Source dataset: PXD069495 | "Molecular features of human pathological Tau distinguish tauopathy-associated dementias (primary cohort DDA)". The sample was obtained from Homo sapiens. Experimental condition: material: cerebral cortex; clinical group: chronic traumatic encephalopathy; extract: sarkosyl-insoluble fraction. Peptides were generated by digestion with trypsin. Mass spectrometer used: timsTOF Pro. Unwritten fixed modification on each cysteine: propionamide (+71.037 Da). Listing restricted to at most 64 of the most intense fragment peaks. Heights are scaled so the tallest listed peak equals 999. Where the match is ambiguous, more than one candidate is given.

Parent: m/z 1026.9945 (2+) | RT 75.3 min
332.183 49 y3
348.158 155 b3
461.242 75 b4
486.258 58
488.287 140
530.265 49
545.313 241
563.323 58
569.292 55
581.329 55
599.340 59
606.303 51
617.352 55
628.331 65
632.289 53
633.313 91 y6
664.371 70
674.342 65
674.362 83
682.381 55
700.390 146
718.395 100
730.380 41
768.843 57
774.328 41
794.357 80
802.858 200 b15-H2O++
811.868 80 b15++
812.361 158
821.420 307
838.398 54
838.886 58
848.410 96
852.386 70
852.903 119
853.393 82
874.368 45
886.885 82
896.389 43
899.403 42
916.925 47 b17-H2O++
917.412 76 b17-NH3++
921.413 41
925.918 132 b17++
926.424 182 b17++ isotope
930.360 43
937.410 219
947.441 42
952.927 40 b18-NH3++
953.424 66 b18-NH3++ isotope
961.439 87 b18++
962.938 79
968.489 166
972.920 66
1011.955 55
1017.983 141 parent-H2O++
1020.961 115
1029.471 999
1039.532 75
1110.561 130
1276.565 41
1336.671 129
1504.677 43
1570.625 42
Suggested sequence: EAFLNTEDKGDSLDSVEAL
Confidence: 80%
Other contenders: nothing close
Measured neutral mass: 2051.974 Da